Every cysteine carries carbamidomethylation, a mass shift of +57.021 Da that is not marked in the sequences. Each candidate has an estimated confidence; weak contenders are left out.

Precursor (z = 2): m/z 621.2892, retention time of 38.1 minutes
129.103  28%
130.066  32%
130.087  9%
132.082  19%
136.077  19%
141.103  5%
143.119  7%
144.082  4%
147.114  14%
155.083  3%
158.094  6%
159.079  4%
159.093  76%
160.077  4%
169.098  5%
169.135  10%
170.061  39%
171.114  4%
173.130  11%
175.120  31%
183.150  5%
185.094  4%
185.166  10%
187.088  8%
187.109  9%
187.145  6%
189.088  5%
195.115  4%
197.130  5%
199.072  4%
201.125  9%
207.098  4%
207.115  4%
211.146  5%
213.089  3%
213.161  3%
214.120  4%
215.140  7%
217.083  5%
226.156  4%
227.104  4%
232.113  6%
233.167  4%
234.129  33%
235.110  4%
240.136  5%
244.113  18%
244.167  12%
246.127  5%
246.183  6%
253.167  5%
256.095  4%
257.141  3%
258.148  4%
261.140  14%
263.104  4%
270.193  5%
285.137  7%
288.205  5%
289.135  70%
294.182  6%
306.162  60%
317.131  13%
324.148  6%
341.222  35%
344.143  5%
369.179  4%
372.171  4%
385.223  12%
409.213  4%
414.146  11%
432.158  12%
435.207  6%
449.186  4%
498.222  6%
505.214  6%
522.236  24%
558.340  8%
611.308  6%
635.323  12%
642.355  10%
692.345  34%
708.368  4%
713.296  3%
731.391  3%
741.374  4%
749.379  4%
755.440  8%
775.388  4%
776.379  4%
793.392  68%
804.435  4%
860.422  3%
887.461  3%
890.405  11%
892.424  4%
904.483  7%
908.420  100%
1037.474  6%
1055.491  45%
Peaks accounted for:
- 175.120: y1
- 306.162: y2
- 435.207: y3
- 522.236: y4
- 635.323: y5
- 692.345: y6
- 793.392: y7
- 908.420: y8
- 1055.491: y9
- 449.186: b3
- 158.094: y1-17
- 289.135: y2-17
- 505.214: y4-17
- 775.388: y7-18
- 890.405: y8-18
- 1037.474: y9-18
- 143.119: internal GL-28
- 159.079: internal TG
- 171.114: internal GL
- 173.130: internal LS-28
- 189.088: internal DT-28
- 199.072: internal DT-18
- 201.125: internal LS
- 217.083: internal DT
- 235.110: internal FD-28
- 240.136: internal GLS-18
- 258.148: internal GLS
- 263.104: internal FD
- 159.093: imm. W
Rank 1: WFDTGLSEMR [confident, 99%]
Mods: none; Molecular formula: C55H80N14O17S; Calculated monoisotopic mass: 1240.5547 Da; Precursor error: +7.4 ppm; Matched intensity: 51%; Protein match: Alpha-crystallin B chain (CRYAB, P02511); Position in protein: 60-69; Protein's organism: Homo sapiens; Neutral mass: 1240.564 Da; Specificity: one end was not made by the enzyme

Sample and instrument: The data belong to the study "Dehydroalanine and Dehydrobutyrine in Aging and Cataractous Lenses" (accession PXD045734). The biological material was derived from Homo sapiens. The sample: material: lens fiber cells; extract: urea-insoluble fraction. Cleaved with trypsin. Peptides were fragmented with HCD and the spectra were recorded on Q Exactive.